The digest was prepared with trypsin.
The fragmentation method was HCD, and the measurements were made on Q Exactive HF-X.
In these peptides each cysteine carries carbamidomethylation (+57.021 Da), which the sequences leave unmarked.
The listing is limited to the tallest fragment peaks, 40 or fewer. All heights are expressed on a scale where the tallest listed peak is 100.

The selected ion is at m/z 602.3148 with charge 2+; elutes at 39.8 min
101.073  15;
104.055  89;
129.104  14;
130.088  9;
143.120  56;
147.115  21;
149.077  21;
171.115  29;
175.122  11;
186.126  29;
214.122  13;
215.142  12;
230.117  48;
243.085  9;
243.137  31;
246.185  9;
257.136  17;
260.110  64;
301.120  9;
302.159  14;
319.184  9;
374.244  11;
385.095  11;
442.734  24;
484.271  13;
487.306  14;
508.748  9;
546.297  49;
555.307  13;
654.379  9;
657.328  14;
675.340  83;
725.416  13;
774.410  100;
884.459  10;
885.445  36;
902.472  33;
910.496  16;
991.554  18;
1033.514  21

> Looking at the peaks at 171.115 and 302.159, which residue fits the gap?
The step is 131.044; methionine (M) has residue mass 131.040 and matches it.

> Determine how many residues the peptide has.
11 amino acid residues.

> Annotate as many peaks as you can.
y1: 147.115
y2: 246.185
y3: 374.244
y5: 546.297
y6: 675.340
y7: 774.410
y8: 902.472
y9: 1033.514
b2: 171.115
b3: 302.159
y1-H2O: 129.104
y1-NH3: 130.088
y6-H2O: 657.328
y8-H2O: 884.459
y8-NH3: 885.445
y8-H2O^2+: 442.734
y9-NH3^2+: 508.748
a2: 143.120
int MQ: 260.110
int GDQ: 301.120
Imm-Q: 101.073
Imm-M: 104.055

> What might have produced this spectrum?
- GLMQVEGDQVK | secure, 99%

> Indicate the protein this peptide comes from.
Heme chaperone HemW (hemN, A0A1D2LDX4, Brochothrix thermosphacta), residues 349 to 359.

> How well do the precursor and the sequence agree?
The m/z calculates to 602.3055, so the error is +15.4 ppm.

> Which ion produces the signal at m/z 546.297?
m/z 546.297 is y5: the last 5 residues (GDQVK), charge 1+.